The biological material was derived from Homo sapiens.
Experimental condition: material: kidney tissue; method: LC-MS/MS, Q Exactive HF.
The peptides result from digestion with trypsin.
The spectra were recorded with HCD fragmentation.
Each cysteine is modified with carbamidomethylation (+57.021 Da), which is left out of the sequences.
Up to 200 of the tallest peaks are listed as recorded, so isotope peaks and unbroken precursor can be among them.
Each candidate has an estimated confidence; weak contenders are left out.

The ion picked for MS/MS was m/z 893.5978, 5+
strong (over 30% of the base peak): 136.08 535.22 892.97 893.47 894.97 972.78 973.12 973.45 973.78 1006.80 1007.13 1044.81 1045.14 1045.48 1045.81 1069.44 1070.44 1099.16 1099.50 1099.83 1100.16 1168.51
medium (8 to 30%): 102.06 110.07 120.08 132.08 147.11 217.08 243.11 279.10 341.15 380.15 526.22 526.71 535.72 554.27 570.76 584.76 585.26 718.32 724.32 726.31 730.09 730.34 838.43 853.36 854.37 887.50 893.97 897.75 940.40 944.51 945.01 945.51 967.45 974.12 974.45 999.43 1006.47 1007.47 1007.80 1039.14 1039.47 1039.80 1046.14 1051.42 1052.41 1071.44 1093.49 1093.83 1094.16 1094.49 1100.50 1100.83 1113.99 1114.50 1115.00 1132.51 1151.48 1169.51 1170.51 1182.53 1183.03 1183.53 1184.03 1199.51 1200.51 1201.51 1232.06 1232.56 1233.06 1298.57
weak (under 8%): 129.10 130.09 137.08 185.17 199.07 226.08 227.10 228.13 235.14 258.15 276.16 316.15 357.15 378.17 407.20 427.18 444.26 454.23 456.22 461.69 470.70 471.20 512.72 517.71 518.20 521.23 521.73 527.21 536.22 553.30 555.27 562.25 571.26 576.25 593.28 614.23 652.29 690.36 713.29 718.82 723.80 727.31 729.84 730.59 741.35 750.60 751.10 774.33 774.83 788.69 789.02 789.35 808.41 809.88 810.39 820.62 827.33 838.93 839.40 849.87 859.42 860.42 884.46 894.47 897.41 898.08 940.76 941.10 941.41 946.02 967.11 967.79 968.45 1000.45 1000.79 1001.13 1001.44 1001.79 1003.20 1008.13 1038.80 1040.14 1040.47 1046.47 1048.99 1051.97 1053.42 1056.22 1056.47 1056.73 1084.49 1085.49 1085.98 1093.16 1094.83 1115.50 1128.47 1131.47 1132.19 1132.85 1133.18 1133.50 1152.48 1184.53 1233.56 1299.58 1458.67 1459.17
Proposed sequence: NQNVHMESEVYDTPENIVHGSGSQLFDHVAECLGDFMEK via the M+1 peak (0.80) or NQNVHMESEVYDTPEN[Deamidated]IVHGSGSQLFDHVAECLGDFMEK (0.10)
The extra dalton could be deamidation or an isotope peak.
From protein: Hexokinase-1 (HK1, P19367) | Location: 102-140 | Species: Homo sapiens
Marked peaks (first sequence):
147.11  y(1)
276.16  y(2)
407.20  y(3)
554.27  y(4)
726.31  y(6)
839.40  y(7)
999.43  y(8)
1128.47  y(9)
1199.51  y(10)
1298.57  y(11)
718.32  y(12)++
1085.49  y(19)++
1113.99  y(20)++
1182.53  y(21)++
788.69  y(21)+++
1232.06  y(22)++
897.41  y(24)+++
1458.67  y(26)++
972.78  y(26)+++
1006.47  y(27)+++
1044.81  y(28)+++
1099.16  y(29)+++
1132.19  y(30)+++
243.11  b(2)
357.15  b(3)
456.22  b(4)
593.28  b(5)
724.32  b(6)
853.36  b(7)
427.18  b(7)++
940.40  b(8)
470.70  b(8)++
1069.44  b(9)
535.22  b(9)++
1168.51  b(10)
584.76  b(10)++
723.80  b(12)++
774.33  b(13)++
129.10  y(1)-H2O
130.09  y(1)-NH3
258.15  y(2)-H2O
226.08  b(2)-NH3
576.25  b(5)-NH3
461.69  b(8)-H2O++
1051.42  b(9)-H2O
526.22  b(9)-H2O++
1151.48  b(10)-NH3
199.07  int ES-H2O
217.08  int ES
227.10  int PE
228.13  int NI
279.10  int YD
316.15  int SEV
341.15  int PEN
378.17  int VYD
380.15  int YDT
454.23  int PENI
553.30  int PENIV
690.36  int PENIVH
102.06  imm E
110.07  imm H
120.08  imm F
136.08  imm Y
137.08  imm Y M+1
471.20  b(8)++ M+1
526.71  b(9)-H2O++ M+1
527.21  b(9)-H2O++ M+2
535.72  b(9)++ M+1
536.22  b(9)++ M+2
555.27  y(4) M+1
585.26  b(10)++ M+1
718.82  y(12)++ M+1
727.31  y(6) M+1
774.83  b(13)++ M+1
789.02  y(21)+++ M+1
789.35  y(21)+++ M+2
854.37  b(7) M+1
897.75  y(24)+++ M+1
898.08  y(24)+++ M+2
973.12  y(26)+++ M+1
973.45  y(26)+++ M+2
973.78  y(26)+++ M+3
1006.80  y(27)+++ M+1
1007.13  y(27)+++ M+2
1007.47  y(27)+++ M+3
1045.14  y(28)+++ M+1
1045.48  y(28)+++ M+2
1045.81  y(28)+++ M+3
1070.44  b(9) M+1
1071.44  b(9) M+2
1085.98  y(19)++ M+1
1099.50  y(29)+++ M+1
1099.83  y(29)+++ M+2
1100.16  y(29)+++ M+3
1114.50  y(20)++ M+1
1115.00  y(20)++ M+2
1115.50  y(20)++ M+3
1152.48  b(10)-NH3 M+1
1169.51  b(10) M+1
1170.51  b(10) M+2
1183.03  y(21)++ M+1
1183.53  y(21)++ M+2
1184.03  y(21)++ M+3
1200.51  y(10) M+1
1201.51  y(10) M+2
1232.56  y(22)++ M+1
1233.06  y(22)++ M+2
1233.56  y(22)++ M+3
1299.58  y(11) M+1
1459.17  y(26)++ M+1